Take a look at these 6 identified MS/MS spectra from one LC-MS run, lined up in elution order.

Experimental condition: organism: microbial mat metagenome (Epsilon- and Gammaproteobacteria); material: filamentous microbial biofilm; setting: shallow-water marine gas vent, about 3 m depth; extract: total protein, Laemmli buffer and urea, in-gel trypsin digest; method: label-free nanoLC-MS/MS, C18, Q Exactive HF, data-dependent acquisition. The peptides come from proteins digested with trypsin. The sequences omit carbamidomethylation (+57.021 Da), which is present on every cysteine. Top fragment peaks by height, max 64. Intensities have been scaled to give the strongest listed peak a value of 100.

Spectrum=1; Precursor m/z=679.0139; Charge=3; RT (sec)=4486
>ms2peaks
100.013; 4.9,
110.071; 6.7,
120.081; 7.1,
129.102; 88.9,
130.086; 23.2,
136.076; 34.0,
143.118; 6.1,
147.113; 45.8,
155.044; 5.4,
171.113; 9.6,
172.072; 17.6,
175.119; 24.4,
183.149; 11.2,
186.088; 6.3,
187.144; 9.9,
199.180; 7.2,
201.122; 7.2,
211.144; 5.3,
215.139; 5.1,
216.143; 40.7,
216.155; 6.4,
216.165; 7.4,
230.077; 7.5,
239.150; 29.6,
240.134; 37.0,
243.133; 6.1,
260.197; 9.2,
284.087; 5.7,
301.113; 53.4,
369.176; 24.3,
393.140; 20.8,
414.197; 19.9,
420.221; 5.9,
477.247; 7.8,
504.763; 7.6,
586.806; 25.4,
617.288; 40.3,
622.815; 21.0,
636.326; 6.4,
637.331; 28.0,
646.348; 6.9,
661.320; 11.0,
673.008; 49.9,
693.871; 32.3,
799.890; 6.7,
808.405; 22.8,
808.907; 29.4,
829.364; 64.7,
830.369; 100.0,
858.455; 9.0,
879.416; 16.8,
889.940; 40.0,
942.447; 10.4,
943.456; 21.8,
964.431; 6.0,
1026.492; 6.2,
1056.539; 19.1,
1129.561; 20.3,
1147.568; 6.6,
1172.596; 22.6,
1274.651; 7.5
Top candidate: QKYNDITPALREECGIK
ID confidence: 0.99
Other candidates: none in contention
Fragment matches: 120.081 b_2-H2O++; 129.102 y_1-H2O; 130.086 y_1-NH3; 136.076 imm(Y); 147.113 y_1; 239.150 b_2-H2O; 240.134 b_2-NH3; 260.197 y_2; 393.140 int YND; 420.221 b_3; 477.247 y_4; 586.806 y_10++; 636.326 y_16+++; 637.331 y_11++; 673.008 precursor-H2O+++; 693.871 y_12++; 799.890 y_14-NH3++; 808.405 y_14++; 808.907 y_14++ isotope; 879.416 b_15-H2O++; 889.940 y_15++; 943.456 b_8-NH3; 1172.596 y_10

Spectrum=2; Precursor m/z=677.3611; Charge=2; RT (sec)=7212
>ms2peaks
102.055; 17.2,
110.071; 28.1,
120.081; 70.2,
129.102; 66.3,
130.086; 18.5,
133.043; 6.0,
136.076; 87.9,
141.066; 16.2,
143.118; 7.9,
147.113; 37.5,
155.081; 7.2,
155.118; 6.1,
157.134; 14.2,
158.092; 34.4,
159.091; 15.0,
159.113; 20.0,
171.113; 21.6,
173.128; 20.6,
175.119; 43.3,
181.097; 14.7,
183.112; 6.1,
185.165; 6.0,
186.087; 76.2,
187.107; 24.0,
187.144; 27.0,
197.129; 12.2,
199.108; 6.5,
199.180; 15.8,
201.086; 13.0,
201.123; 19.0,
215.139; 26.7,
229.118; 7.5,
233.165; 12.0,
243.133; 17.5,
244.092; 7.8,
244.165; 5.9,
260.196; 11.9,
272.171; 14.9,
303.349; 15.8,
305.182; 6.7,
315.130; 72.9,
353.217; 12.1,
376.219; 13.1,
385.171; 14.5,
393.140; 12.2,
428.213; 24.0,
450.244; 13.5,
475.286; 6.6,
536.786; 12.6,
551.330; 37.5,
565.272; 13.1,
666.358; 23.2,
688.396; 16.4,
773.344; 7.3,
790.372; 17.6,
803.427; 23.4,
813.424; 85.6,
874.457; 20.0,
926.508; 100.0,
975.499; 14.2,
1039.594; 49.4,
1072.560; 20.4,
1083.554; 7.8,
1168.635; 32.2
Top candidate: NAEIIFDTFRK
ID confidence: 0.99
Other candidates: none in contention
Fragment matches: 102.055 imm(E); 120.081 imm(F); 129.102 y_1-H2O; 130.086 y_1-NH3; 147.113 y_1; 158.092 a_2; 186.087 b_2; 201.086 int AE; 215.139 int EI-CO; 243.133 int EI; 315.130 b_3; 428.213 b_4; 551.330 y_4; 666.358 y_5; 813.424 y_6; 926.508 y_7; 1039.594 y_8; 1168.635 y_9

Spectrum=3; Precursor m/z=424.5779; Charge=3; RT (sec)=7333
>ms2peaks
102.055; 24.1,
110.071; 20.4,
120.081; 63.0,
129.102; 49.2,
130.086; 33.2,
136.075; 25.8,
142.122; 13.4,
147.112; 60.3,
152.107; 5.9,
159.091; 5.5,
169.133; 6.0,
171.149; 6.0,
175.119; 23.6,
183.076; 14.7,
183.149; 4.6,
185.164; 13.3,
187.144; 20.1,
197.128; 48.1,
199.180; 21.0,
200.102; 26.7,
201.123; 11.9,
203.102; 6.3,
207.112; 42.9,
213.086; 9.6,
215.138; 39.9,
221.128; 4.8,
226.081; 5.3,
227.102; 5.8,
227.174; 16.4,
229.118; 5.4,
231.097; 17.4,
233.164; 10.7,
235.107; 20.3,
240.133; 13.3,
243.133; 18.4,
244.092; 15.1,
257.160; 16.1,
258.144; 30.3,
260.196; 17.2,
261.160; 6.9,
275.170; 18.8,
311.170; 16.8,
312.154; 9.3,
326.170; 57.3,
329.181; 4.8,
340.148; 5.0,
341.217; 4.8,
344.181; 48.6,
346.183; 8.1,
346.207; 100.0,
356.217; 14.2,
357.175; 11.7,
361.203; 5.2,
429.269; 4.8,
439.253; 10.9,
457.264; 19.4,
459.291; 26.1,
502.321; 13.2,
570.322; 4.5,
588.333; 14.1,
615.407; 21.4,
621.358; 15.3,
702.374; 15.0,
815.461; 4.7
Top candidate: LTELLNEIAQK
ID confidence: 0.99
Other candidates: none in contention
Fragment matches: 102.055 imm(E); 129.102 y_1-H2O; 130.086 y_1-NH3; 147.112 y_1; 187.144 a_2; 197.128 b_2-H2O; 199.180 int LL-CO; 200.102 int AQ; 203.102 int TE-CO; 213.086 int TE-H2O; 215.138 b_2; 226.081 int NE-H2O; 227.174 int LL; 231.097 int TE; 243.133 int EL; 244.092 int NE; 257.160 y_2-H2O; 258.144 y_2-NH3; 275.170 y_2; 326.170 b_3-H2O; 329.181 y_3-NH3; 341.217 int LLN; 344.181 b_3; 346.207 y_3; 356.217 int ELL; 357.175 int LNE; 429.269 a_4; 439.253 b_4-H2O; 457.264 b_4; 459.291 y_4; 570.322 y_5-H2O; 588.333 y_5; 702.374 y_6; 815.461 y_7

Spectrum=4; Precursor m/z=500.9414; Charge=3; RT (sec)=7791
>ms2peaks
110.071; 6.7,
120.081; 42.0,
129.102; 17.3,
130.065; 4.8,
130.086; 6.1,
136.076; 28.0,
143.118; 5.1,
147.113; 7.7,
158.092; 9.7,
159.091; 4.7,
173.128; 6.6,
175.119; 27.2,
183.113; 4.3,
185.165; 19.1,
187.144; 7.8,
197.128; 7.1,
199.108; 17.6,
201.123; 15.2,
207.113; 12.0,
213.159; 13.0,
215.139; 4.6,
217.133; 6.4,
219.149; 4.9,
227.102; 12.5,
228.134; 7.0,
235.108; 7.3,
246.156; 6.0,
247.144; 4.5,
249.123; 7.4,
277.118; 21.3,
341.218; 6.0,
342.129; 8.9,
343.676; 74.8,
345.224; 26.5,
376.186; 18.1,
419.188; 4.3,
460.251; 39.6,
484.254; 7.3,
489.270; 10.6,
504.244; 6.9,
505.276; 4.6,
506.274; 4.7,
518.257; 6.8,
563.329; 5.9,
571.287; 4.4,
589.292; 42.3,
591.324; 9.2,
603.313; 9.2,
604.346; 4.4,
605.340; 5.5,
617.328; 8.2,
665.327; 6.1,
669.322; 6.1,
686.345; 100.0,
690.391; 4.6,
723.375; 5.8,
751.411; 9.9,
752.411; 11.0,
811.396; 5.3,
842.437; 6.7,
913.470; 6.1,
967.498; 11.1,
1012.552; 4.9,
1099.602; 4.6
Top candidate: IVFEVAGVPEDVAR
ID confidence: 0.99
Other candidates: none in contention
Fragment matches: 120.081 imm(F); 158.092 y_1-NH3; 175.119 y_1; 185.165 a_2; 197.128 int VP; 199.108 int PE-CO; 213.159 b_2; 219.149 int VF-CO; 227.102 int PE; 228.134 int VAG; 246.156 y_2; 247.144 int VF; 249.123 int FE-CO; 277.118 int FE; 342.129 int PED; 343.676 y_6++; 345.224 y_3; 376.186 int VFE; 460.251 y_4; 489.270 b_4; 589.292 y_5; 669.322 y_6-NH3; 686.345 y_6; 842.437 y_8; 913.470 y_9

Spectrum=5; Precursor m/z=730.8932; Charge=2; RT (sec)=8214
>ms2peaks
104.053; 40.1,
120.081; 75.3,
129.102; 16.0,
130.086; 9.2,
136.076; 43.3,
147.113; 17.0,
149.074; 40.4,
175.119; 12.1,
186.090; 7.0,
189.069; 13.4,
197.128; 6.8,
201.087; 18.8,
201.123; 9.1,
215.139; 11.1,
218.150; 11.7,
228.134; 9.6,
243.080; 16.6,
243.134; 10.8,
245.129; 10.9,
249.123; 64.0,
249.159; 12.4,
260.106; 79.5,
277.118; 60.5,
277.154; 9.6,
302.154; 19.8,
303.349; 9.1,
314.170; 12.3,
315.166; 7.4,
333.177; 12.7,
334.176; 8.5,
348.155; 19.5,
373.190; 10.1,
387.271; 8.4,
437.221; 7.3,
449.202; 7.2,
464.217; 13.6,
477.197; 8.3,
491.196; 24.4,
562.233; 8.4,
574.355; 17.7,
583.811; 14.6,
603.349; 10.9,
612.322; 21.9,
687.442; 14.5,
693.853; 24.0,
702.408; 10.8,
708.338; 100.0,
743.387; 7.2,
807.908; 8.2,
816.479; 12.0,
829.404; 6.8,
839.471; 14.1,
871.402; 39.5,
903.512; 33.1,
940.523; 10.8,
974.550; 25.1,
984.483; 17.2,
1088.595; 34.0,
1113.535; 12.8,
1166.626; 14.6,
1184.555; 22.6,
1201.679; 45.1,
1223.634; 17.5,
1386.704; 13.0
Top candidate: MQLNASEISNLIK
ID confidence: 0.99
Other candidates: none in contention
Fragment matches: 104.053 imm(M); 129.102 y_1-H2O; 130.086 y_1-NH3; 147.113 y_1; 243.080 b_2-NH3; 260.106 b_2; 315.166 int ISN; 373.190 b_3; 574.355 y_5; 687.442 y_6; 816.479 y_7; 903.512 y_8; 974.550 y_9; 1088.595 y_10; 1184.555 b_11-NH3; 1201.679 y_11
Likely interfering peptide: FEAELYPFMDAK/2 at m/z 730.84, with 218.150 y_2; 277.118 b_2; 333.177 y_3; 348.155 b_3; 464.217 y_4; 477.197 b_4; 708.338 y_6; 871.402 y_7; 984.483 y_8; 1113.535 y_9

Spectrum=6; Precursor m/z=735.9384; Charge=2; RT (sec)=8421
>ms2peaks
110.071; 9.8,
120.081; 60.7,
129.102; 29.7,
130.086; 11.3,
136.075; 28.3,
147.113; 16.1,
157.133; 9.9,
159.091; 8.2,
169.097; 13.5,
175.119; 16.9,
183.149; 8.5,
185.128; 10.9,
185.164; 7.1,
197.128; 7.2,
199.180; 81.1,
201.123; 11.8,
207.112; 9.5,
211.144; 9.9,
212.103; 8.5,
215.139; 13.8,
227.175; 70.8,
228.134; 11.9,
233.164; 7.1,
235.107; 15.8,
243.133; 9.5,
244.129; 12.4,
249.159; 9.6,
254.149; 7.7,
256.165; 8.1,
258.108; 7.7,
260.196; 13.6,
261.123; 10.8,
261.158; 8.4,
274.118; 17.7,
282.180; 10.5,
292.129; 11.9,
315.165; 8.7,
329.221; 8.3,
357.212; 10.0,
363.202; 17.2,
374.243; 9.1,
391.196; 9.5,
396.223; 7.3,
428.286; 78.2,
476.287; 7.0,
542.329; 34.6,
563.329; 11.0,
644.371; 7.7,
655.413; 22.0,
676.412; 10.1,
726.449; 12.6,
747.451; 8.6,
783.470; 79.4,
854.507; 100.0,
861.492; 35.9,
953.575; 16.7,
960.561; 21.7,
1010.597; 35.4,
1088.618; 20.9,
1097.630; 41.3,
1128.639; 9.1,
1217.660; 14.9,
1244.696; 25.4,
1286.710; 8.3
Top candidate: LLFSGVAGAINPALK
ID confidence: 0.99
Other candidates: none in contention
Fragment matches: 120.081 imm(F); 129.102 y_1-H2O; 130.086 y_1-NH3; 147.113 y_1; 157.133 int AI-CO; 169.097 int PA; 185.128 int AI; 199.180 a_2; 207.112 int FS-CO; 212.103 int NP; 227.175 b_2; 228.134 int IN; 233.164 int LF-CO; 235.107 int FS; 244.129 int SGV; 260.196 y_2; 261.158 int LF; 274.118 int FSG-H2O; 282.180 int PAL; 292.129 int FSG; 315.165 int SGVA; 374.243 b_3; 391.196 int FSGV; 396.223 int AINP; 428.286 y_4; 542.329 y_5; 655.413 y_6; 726.449 y_7; 783.470 y_8; 854.507 y_9; 953.575 y_10; 1010.597 y_11; 1097.630 y_12; 1244.696 y_13